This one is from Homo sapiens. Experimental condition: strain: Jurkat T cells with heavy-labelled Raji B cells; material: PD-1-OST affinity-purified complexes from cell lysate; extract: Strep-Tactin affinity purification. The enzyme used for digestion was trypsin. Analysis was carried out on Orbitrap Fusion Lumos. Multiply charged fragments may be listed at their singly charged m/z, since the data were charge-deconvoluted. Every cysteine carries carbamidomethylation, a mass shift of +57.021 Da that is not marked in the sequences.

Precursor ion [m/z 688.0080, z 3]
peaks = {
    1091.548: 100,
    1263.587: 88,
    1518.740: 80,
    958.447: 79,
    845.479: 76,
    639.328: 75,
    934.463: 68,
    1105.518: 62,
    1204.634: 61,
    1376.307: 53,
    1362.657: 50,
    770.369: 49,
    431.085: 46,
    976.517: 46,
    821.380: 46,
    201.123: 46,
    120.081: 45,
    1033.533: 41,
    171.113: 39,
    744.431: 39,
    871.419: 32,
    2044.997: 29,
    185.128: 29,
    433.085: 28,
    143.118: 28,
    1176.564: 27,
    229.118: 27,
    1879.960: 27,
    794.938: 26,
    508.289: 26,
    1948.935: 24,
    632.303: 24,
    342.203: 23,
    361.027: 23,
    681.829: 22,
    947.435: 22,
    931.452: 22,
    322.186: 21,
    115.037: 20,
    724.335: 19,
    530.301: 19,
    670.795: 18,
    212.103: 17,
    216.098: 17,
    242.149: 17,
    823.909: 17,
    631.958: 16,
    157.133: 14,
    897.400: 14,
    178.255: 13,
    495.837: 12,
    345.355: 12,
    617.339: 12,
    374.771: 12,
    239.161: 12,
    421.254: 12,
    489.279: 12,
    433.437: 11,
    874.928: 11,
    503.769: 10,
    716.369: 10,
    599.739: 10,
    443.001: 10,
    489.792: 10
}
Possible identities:
1) LSNTQGVVSAFSTMMSVHR[Label:13C(6)15N(4)] (99%)
Mods: a heavy SILAC label on R19; Chemical formula: C80[13C]6H142N22[15N]4O28S2; Precursor mass error: +0.5 ppm; Bonds covered: 16 of 18; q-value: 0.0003; Species: Homo sapiens; Observed mass: 2061.002 Da; Order taken from the database: N3-T4, G6-V7
Ions assigned:
- imm(F), 120.081
- y1, 185.128
- b2, 201.123
- internal NT, 216.098
- y2, 322.186
- y3, 421.254
- y4, 508.289
- y11(2+), 632.303
- y5, 639.328
- y12(2+), 681.829
- y6, 770.369
- y15(2+), 823.909
- y7, 871.419
- y17(2+), 931.452
- y8, 958.447
- y9, 1105.518
- y10, 1176.564
- y11, 1263.587
- y12, 1362.657
- y14, 1518.740
- y18, 1948.935